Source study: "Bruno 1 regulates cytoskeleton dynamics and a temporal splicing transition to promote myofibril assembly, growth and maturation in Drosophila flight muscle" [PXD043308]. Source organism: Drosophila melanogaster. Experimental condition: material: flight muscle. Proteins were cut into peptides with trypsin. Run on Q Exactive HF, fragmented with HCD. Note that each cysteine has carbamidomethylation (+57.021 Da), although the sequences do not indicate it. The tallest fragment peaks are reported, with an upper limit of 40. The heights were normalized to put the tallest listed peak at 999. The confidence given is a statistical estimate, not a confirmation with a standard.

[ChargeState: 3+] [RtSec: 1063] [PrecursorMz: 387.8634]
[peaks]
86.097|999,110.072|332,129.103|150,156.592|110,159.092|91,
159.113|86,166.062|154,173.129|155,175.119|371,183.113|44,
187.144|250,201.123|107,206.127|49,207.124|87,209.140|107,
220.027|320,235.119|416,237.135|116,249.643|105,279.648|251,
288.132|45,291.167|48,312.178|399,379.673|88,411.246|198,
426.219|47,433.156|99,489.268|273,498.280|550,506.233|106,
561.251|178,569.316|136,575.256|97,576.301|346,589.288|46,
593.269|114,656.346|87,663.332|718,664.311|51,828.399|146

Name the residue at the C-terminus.
R (arginine).

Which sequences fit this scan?
- PHVGDSASVHR (0.99)

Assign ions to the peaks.
175.119 y1, 312.178 y2, 156.592 y2++, 411.246 y3, 206.127 y3++, 498.280 y4, 249.643 y4++, 569.316 y5, 656.346 y6, 828.399 y8, 235.119 b2, 506.233 b5, 593.269 b6, 664.311 b7, 575.256 b6-H2O, 288.132 b6-H2O++, 207.124 a2, 209.140 internal HV-CO, 237.135 internal HV, 110.072 imm H

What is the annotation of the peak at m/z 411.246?
Identity of m/z 411.246: y3 - the last 3 residues (VHR), charge 1+.

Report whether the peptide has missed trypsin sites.
No.